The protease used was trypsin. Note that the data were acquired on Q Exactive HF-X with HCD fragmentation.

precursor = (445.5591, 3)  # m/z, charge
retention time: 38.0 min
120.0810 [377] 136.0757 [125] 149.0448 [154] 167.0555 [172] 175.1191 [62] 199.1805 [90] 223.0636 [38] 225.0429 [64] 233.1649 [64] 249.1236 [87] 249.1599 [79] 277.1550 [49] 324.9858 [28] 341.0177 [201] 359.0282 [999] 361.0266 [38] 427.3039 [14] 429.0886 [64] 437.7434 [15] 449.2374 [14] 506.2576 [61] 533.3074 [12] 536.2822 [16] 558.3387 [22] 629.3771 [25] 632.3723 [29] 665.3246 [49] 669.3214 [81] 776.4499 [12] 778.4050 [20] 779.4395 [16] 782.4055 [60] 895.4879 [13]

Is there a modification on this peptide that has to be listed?
No modification to report.

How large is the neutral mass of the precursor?
Using (m/z − 1.00728) × 3, the mass is 1333.655 Da.

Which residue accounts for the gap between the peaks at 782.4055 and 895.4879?
That is a gap of 113.0824, so it matches leucine or isoleucine (L/I) (residue mass 113.0841).

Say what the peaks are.
y1+ = 175.1191; y3+ = 449.2374; y4+ = 506.2576; y5+ = 669.3214; y6+ = 782.4055; y7+ = 895.4879; a2+ = 249.1236; imm F = 120.0810; imm Y = 136.0757

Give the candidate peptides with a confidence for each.
FEYLLYGHHR [high]

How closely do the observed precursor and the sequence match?
Computed m/z 445.5595, giving -1.0 ppm error.

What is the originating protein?
Zinc finger and BTB domain-containing protein 14 (Zbtb14, Q08376), residues 265 to 274.

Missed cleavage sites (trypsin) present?
None were missed.

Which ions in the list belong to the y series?
y1, y3, y4, y5, y6 and y7.